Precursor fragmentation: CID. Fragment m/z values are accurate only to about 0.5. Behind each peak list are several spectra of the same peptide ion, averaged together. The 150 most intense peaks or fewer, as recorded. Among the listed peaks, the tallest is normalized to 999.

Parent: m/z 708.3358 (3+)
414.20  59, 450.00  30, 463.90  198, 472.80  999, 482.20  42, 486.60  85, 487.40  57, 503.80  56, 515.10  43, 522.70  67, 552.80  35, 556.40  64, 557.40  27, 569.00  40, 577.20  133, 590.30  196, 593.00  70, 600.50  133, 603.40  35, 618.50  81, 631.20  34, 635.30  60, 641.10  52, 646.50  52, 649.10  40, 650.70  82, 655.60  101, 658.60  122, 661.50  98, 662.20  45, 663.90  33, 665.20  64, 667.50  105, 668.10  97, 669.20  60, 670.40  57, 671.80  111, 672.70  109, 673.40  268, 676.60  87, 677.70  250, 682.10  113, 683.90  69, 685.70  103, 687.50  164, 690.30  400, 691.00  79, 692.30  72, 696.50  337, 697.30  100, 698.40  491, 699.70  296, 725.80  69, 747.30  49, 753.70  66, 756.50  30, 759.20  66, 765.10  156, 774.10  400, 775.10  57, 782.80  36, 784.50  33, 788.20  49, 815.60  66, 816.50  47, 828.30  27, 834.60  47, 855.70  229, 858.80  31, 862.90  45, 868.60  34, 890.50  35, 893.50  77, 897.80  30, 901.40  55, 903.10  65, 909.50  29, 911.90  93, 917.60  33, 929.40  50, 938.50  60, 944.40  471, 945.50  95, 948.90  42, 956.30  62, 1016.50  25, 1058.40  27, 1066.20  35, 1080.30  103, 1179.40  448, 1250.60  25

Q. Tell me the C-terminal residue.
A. K (lysine).

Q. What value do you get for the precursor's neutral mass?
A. The neutral mass is 2121.986 Da, from (m/z − 1.00728) × 3.

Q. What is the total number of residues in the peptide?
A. 20 amino acid residues.

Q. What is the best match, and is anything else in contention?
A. DGQIYPAGDYVPQTSGEPTK (confidence 0.99)

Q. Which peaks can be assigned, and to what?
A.
944.40 y9
472.80 y9²⁺
661.50 y12²⁺
690.30 y13²⁺
774.10 y15²⁺
855.70 y16²⁺
911.90 y17²⁺
414.20 b4
577.20 b5
1080.30 b10
1179.40 b11
590.30 b11²⁺
945.50 y9 13C